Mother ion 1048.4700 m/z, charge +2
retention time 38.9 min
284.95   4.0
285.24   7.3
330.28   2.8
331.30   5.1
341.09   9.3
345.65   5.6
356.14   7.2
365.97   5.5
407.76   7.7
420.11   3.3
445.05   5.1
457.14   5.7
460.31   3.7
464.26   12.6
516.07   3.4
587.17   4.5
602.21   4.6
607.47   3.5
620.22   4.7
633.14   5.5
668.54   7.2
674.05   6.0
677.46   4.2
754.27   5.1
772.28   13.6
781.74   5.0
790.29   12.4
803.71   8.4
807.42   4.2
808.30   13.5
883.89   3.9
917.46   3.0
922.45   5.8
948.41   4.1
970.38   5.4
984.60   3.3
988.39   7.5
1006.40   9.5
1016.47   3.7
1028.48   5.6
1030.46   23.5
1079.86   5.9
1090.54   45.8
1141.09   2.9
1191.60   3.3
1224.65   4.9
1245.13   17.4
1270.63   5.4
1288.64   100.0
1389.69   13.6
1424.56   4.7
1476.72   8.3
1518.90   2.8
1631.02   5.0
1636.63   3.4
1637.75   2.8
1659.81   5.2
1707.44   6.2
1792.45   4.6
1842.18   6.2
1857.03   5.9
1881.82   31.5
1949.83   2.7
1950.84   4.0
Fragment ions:
1288.64  y12
1090.54  y10
1389.69  y13
808.30  b7
790.29  b7-H2O
1006.40  b9
1476.72  y14
988.39  b9-H2O
922.45  y8
1270.63  y12-H2O
1224.65  y12-CH4SO
620.22  b5
602.21  b5-H2O
807.42  y7
948.41  y17^2
1950.84  b18 iso1
883.89  y16^2
460.31  y4
1016.47  precursor-CH4SO^2
1636.63  b15
420.11  internal EEC[+58.0055]
1191.60  y11
1949.83  b18
Candidates, best first:
- SLEEC[+58.0055]STPTPAN[+0.9840]M[+15.9949]AESLIK | high
Species: Bombyx mori; Measured neutral mass: 2094.925 Da

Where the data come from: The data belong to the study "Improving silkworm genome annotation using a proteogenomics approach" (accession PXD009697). The sample analysed here came from Bombyx mori. Proteogenomic reannotation of the silkworm genome using about 9.8 million mass spectra pooled from earlier proteomics analyses of many silkworm tissues (silk glands, gonads, head, brain, endocrine glands, hemolymph, fat body, embryo) of domestic silkworm and posterior silk gland of wild silkworm. Spectra were searched to find new genes, splice variants and corrected gene models. Enzyme: trypsin. Data were collected on LTQ Orbitrap.